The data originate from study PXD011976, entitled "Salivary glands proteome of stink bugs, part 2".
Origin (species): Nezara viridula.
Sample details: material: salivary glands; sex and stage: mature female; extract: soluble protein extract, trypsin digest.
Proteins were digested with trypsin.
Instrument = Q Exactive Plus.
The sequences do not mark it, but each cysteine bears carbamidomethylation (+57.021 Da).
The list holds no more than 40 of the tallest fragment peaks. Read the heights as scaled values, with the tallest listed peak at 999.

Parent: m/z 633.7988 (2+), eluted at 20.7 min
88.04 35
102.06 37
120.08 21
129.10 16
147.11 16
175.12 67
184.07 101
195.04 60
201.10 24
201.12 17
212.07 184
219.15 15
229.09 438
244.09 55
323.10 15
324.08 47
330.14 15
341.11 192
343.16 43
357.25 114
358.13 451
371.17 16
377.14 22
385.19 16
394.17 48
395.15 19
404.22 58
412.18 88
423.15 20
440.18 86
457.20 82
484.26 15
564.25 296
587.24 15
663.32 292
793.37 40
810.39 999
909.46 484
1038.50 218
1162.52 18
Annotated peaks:
m/z 175.12: y1 +R
m/z 404.22: y3 +TQ
m/z 564.25: y4 +C
m/z 663.32: y5 +V
m/z 810.39: y6 +F
m/z 909.46: y7 +V
m/z 1038.50: y8 +E
m/z 229.09: b2 +NN
m/z 358.13: b3 +E
m/z 457.20: b4 +V
m/z 793.37: y6-NH3
m/z 212.07: b2-NH3
m/z 341.11: b3-NH3
m/z 440.18: b4-NH3
m/z 587.24: b5-NH3
m/z 201.10: a2
m/z 330.14: a3
m/z 244.09: int(NE)
m/z 343.16: int(NEV)
m/z 102.06: imm(E)
m/z 120.08: imm(F)
Proposed sequence: NNEVFVCTQR
Assignment confidence: 99%
Modified residues: only the fixed ones
Calculated mass: 1265.5823 Da
From protein: leucine--tRNA ligase (NEZAVI_LOCUS14433, A0A9P0HPD2)
Species: Nezara viridula
Residues whose order the peaks leave open: T8-Q9